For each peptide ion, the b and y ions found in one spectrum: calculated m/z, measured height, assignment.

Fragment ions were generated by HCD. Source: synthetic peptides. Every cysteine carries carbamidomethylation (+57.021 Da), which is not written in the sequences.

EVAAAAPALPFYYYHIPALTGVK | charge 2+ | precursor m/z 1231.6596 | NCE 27
300.16/16 "b3"
371.19/15 "b4"
404.25/5 "y4"
442.23/34 "b5"
513.27/52 "b6"
610.32/6 "b7"
681.36/10 "b8"
685.42/49 "y7"
794.44/31 "b9"
798.51/9 "y8"
834.94/19 "y14++"
891.49/6 "b10"
935.57/9 "y9"
975.53/100 "y17++"
1011.05/27 "y18++"
1098.63/9 "y10"
1117.60/5 "y21++"
1424.76/8 "y12"
1668.88/89 "y14"
1777.89/10 "b16"
1781.96/9 "y15"
1853.00/5 "y16"
1950.05/51 "y17"

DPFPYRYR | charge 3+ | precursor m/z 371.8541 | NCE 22
213.09/6 "b2"
329.18/3 "y4++"
377.70/100 "y5++"
451.24/78 "y6++"
499.76/15 "y7++"

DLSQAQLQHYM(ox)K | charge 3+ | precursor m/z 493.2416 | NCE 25
147.11/4 "y1"
229.12/19 "b2"
294.15/3 "y2"
316.15/3 "b3"
418.21/2 "y6++"
457.21/4 "y3"
482.24/5 "y7++"
517.76/21 "y8++"
581.79/8 "y9++"
594.27/5 "y4"
625.30/100 "y10++"
722.33/4 "y5"
835.41/6 "y6"
963.47/3 "y7"
1034.51/8 "y8"

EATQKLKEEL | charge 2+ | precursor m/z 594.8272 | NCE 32
132.10/65 "y1"
201.09/43 "b2"
302.13/11 "b3"
390.19/9 "y3"
464.76/15 "b8++"
494.79/52 "y8++"
518.28/39 "y4"
529.28/100 "b9++"
530.31/26 "y9++"
631.37/37 "y5"
671.37/28 "b6"
759.46/59 "y6"
887.52/28 "y7"
928.51/20 "b8"
988.57/17 "y8"
1057.55/30 "b9"

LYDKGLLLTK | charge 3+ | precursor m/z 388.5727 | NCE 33
147.11/70 "y1"
237.67/2 "y4++"
248.16/100 "y2"
277.15/5 "b2"
361.24/46 "y3"
386.77/27 "y7++"
392.18/3 "b3"
444.28/21 "y8++"
474.33/27 "y4"
509.30/2 "b9++"
520.28/4 "b4"
525.81/17 "y9++"
577.30/20 "b5"
587.41/9 "y5"
644.43/75 "y6"
690.38/25 "b6"
772.53/23 "y7"
803.47/8 "b7"
887.56/18 "y8"

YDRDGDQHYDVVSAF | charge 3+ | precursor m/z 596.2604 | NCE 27
166.09/100 "y1"
237.12/22 "y2"
324.16/4 "y3"
494.20/6 "b8++"
575.73/12 "b9++"
633.24/82 "b10++"
682.78/98 "b11++"
722.27/8 "b6"
732.31/45 "b12++"
775.83/33 "b13++"
811.35/16 "b14++"
812.36/3 "y14++"
850.33/3 "b7"
987.39/3 "b8"
1150.45/1 "b9"

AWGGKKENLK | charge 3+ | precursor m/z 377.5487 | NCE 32
147.11/74 "y1"
258.12/22 "b2"
260.20/16 "y2"
374.24/22 "y3"
380.24/18 "y6++"
408.75/18 "y7++"
437.26/100 "y8++"
503.28/46 "y4"
530.30/18 "y9++"
631.38/78 "y5"
873.52/20 "y8"

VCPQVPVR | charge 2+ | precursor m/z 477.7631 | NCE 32
175.12/3 "y1"
260.11/14 "b2"
348.21/23 "y6++"
371.24/11 "y3"
428.23/5 "y7++"
470.31/9 "y4"
598.37/7 "y5"
695.42/100 "y6"
855.45/1 "y7"

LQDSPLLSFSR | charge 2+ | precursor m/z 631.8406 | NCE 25
175.12/2 "y1"
242.15/59 "b2"
262.15/3 "y2"
357.18/16 "b3"
409.22/6 "y3"
410.24/3 "y7++"
444.21/16 "b4"
496.25/21 "y4"
575.30/13 "y10++"
609.34/9 "y5"
654.35/4 "b6"
722.42/4 "y6"
767.43/4 "b7"
819.47/53 "y7"
854.46/1 "b8"
906.50/24 "y8"
1021.53/100 "y9"
1149.59/2 "y10"

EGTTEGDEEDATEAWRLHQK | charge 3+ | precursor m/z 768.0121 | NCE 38
147.11/33 "y1"
187.07/65 "b2"
275.17/59 "y2"
288.12/39 "b3"
412.23/57 "y3"
469.77/12 "y7++"
525.31/23 "y4"
584.81/10 "y9++"
620.33/51 "y10++"
677.85/22 "y11++"
681.42/54 "y5"
742.37/38 "y12++"
806.89/41 "y13++"
864.40/19 "y14++"
867.49/77 "y6"
892.91/70 "y15++"
938.53/100 "y7"
957.43/25 "y16++"
1067.57/58 "y8"
1168.62/74 "y9"
1239.66/49 "y10"
1354.69/42 "y11"
1483.73/10 "y12"

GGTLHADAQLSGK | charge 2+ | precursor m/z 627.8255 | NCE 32
147.11/17 "y1"
204.13/40 "y2"
216.10/35 "b3"
291.17/63 "y3"
329.18/5 "b4"
362.17/2 "b8++"
404.25/21 "y4"
426.20/4 "b9++"
463.74/100 "y9++"
466.24/36 "b5"
520.28/18 "y10++"
526.26/1 "b11++"
532.31/5 "y5"
537.28/21 "b6"
570.80/9 "y11++"
599.31/4 "y12++"
603.35/25 "y6"
652.30/17 "b7"
718.37/34 "y7"
723.34/19 "b8"
789.41/91 "y8"
851.40/41 "b9"
926.47/69 "y9"
964.48/19 "b10"
1039.55/5 "y10"
1051.52/9 "b11"
1108.54/3 "b12"